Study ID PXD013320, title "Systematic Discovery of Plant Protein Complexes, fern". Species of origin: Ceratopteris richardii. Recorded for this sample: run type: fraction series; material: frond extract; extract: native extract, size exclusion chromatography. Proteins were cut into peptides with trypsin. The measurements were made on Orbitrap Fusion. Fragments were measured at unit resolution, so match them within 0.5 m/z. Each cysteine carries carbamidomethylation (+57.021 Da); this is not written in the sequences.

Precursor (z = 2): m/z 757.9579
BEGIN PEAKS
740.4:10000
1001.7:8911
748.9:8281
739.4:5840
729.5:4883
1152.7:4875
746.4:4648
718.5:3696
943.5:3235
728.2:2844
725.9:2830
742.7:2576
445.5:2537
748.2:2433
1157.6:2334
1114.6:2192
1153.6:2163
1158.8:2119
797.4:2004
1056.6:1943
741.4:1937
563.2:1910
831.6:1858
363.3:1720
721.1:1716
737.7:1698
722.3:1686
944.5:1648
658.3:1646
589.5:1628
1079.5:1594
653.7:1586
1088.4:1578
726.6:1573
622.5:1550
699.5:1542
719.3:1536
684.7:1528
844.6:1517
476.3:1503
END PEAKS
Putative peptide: VTSLIGLLELLESK
Match probability: 99%
Next best: none close
PTMs: none; Chemical formula: C69H123N15O22; Explained intensity: 34%; Protein: Flavodoxin-like domain-containing protein (KP509_36G044100, A0A8T2QC15); Protein positions: 175-188; Taxon: Ceratopteris richardii; Order not fixed by the main ion series: V1-L4, G6-L7, E12-K14
Ion assignments: y9 = 1001.7, precursor-H2O^2+ = 748.9, b11 = 1152.7, y6 = 718.5, y10 = 1114.6, b11 isotope = 1153.6, y7 = 831.6, y3 = 363.3, y5 = 589.5, y6 isotope = 719.3, y4 = 476.3